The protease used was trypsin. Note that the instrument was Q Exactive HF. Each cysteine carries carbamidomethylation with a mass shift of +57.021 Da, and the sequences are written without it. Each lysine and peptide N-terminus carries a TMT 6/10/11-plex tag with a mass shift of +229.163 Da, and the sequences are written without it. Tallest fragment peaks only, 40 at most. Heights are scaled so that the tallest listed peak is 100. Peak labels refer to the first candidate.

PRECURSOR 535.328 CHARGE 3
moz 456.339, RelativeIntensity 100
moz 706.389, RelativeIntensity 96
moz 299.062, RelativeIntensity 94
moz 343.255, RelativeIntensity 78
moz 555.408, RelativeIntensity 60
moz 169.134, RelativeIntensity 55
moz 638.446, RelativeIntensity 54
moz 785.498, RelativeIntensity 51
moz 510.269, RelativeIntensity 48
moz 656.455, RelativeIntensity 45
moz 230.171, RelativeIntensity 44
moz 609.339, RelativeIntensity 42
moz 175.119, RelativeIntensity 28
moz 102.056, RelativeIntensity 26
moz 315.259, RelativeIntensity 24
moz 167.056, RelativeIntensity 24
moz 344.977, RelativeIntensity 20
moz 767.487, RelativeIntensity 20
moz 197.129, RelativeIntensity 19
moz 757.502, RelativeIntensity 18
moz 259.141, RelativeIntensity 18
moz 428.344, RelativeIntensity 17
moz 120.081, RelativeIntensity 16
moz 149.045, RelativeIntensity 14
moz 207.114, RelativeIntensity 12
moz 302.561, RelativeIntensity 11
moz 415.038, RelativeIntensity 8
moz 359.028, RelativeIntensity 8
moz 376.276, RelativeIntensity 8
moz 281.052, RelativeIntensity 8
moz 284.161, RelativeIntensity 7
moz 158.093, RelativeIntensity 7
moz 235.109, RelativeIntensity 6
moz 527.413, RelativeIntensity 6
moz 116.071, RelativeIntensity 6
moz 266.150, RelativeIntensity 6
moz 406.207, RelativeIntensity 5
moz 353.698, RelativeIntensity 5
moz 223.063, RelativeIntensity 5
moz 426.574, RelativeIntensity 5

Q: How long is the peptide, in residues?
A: 12 residues in total.

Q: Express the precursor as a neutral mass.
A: It is 1602.962 Da, since (m/z − 1.00728) × 3 gives that value.

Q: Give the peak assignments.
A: 175.12: y1 +R, 510.27: y4 +SFT, 609.34: y5 +V, 706.39: y6 +P, 353.70: y6^2, 343.26: b1 +L, 456.34: b2 +I, 555.41: b3 +V, 656.46: b4 +T, 785.50: b5 +E, 158.09: y1-NH3, 259.14: y2-NH3, 406.21: y3-NH3, 638.45: b4-H2O, 767.49: b5-H2O, 315.26: a1, 428.34: a2, 527.41: a3, 757.50: a5, 169.13: internal PV-CO, 197.13: internal PV, 207.11: internal SF-CO, 235.11: internal SF, 266.15: internal PVS-H2O, 284.16: internal PVS, 102.06: E immonium, 120.08: F immonium, 230.17: tag ion

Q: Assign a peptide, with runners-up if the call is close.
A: LIVTELPVSFTR, probability 99%

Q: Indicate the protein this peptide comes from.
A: Obscurin (Obscn, A2AAJ9), residues 2592 to 2603.